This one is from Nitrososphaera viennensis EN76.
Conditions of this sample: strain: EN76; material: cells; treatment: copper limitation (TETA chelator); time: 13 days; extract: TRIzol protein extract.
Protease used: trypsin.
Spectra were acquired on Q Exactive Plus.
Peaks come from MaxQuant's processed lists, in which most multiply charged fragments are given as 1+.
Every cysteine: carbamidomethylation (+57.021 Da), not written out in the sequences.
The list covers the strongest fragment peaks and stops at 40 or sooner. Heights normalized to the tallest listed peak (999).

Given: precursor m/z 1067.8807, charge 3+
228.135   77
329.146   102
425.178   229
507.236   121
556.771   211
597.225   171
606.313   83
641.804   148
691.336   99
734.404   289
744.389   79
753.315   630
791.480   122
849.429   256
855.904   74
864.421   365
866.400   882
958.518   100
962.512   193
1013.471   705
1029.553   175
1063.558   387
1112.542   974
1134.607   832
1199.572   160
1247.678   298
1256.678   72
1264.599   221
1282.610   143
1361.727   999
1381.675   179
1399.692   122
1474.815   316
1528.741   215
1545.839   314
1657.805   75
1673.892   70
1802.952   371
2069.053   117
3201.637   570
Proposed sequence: TGEHGDGVIFVSTVEQAINIATLDKGDKSIS (0.99)
Mods: none
Elemental formula: C138H225N37O50
Explained intensity: 92%
Backbone bonds with an ion: 19 of 30
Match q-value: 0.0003
From protein: Nitrogen regulatory protein P-II (glnB, A0A060HHF7)
Position in protein: 83-113
Organism: Nitrososphaera viennensis
Observed mass: 3200.620 Da
Order not shown by the fragments: T1-H4, G5-D6, G7-V8, T13-V14, G26-S31
Matched peaks:
228.135   77 "IN internal"
329.146   102 "EQA internal"
425.178   229 "b4"
507.236   121 "b10(2+)"
556.771   211 "b11(2+)"
597.225   171 "b6"
606.313   83 "y6"
641.804   148 "b13-18(2+)"
691.336   99 "b14-18(2+)"
734.404   289 "y7"
744.389   79 "?"
753.315   630 "b8"
791.480   122 "?"
849.429   256 "y8"
855.904   74 "b17-17(2+)"
864.421   365 "b17(2+)"
866.400   882 "b9"
958.518   100 "?"
962.512   193 "y9"
1013.471   705 "b10"
1029.553   175 "?"
1063.558   387 "y10"
1112.542   974 "b11"
1134.607   832 "y11"
1199.572   160 "b12"
1247.678   298 "y12"
1256.678   72 "?"
1264.599   221 "?"
1282.610   143 "b13-18"
1361.727   999 "y13"
1381.675   179 "b14-18"
1399.692   122 "b14"
1474.815   316 "y14"
1528.741   215 "b15"
1545.839   314 "y15"
1657.805   75 "?"
1673.892   70 "y16"
1802.952   371 "y17"
2069.053   117 "?"
3201.637   570 "prec"